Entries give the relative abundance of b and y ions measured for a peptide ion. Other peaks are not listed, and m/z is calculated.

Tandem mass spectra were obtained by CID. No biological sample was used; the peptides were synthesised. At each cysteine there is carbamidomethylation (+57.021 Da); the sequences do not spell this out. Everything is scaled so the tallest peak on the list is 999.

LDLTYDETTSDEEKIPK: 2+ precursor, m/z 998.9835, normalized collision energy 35
- 945.49 (999) = y8
- 1753.80 (747) = b15
- 884.93 (704) = y15^2+
- 1276.63 (284) = y11
- 1391.65 (242) = y12
- 1147.58 (221) = y10
- 1046.54 (210) = y9
- 942.44 (179) = y16^2+
- 743.43 (168) = y6
- 1554.72 (158) = y13
- 828.39 (137) = y14^2+
- 858.46 (137) = y7
- 721.34 (116) = b6
- 951.43 (105) = b8
- 850.38 (95) = b7
- 1640.72 (95) = b14
- 925.93 (84) = b16^2+
- 1254.54 (84) = b11
- 1512.62 (84) = b13
- 485.34 (63) = y4
- 1655.76 (63) = y14
- 357.25 (53) = y3
- 443.25 (53) = b4
- 606.31 (53) = b5
- 696.33 (53) = y12^2+
- 777.86 (53) = y13^2+
- 877.40 (53) = b15^2+
- 1383.58 (53) = b12
- 1052.48 (42) = b9
- 1850.85 (42) = b16
- 342.20 (32) = b3
- 614.39 (32) = y5
- 523.77 (21) = y9^2+
- 574.30 (21) = y10^2+
- 638.82 (21) = y11^2+
- 1139.51 (21) = b10
- 1768.85 (11) = y15

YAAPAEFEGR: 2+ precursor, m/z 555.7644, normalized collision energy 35
- 805.38 (999) = y7
- 438.71 (649) = y8^2+
- 403.20 (539) = b4
- 235.11 (310) = b2
- 876.42 (310) = y8
- 306.14 (280) = b3
- 508.25 (110) = y4
- 637.29 (80) = y5
- 175.12 (70) = y1
- 708.33 (70) = y6
- 603.28 (50) = b6
- 232.14 (30) = y2
- 474.23 (30) = b5
- 750.35 (30) = b7
- 361.18 (20) = y3
- 879.39 (20) = b8
- 947.46 (20) = y9

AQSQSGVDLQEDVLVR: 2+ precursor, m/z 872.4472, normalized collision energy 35
- 1086.58 (999) = y9
- 773.34 (659) = b8
- 1329.70 (390) = y12
- 1242.67 (380) = y11
- 858.47 (370) = y7
- 730.41 (290) = y6
- 971.55 (290) = y8
- 387.27 (200) = y3
- 601.37 (160) = y5
- 1569.78 (160) = b15
- 1357.62 (150) = b13
- 1185.65 (140) = y10
- 1544.79 (140) = y14
- 658.32 (130) = b7
- 486.34 (120) = y4
- 1014.49 (100) = b10
- 729.38 (90) = y13^2+
- 1143.53 (70) = b11
- 1258.55 (70) = b12
- 1470.71 (70) = b14
- 502.23 (60) = b5
- 886.43 (60) = b9
- 274.19 (50) = y2
- 1457.76 (40) = y13
- 415.19 (30) = b4
- 665.35 (30) = y12^2+
- 836.93 (30) = y15^2+
- 559.25 (20) = b6
- 287.14 (10) = b3